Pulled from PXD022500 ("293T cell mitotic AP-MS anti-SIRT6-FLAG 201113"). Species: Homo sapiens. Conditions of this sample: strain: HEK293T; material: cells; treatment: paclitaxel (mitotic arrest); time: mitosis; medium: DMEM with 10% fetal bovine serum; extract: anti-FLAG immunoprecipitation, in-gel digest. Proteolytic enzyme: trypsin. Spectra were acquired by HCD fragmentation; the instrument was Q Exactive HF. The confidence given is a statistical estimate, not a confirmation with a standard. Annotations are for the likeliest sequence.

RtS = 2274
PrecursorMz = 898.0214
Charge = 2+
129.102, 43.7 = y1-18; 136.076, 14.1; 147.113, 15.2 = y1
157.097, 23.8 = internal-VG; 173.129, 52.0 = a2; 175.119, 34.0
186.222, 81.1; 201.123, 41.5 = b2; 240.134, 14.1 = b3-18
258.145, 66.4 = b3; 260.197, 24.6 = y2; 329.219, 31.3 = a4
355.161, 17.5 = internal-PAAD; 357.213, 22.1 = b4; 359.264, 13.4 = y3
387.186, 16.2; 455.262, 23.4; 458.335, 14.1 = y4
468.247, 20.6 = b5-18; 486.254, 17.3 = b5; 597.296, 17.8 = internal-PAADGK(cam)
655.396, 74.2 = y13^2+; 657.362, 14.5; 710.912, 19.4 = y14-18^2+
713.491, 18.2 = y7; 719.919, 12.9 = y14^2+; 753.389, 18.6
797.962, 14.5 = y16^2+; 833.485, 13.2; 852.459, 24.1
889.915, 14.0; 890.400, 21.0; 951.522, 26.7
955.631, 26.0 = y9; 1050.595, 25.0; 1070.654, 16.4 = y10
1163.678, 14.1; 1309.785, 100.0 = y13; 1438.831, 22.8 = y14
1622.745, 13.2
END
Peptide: TVGVEPAADGK(cam)GVVVVIK
Assignment confidence: 0.70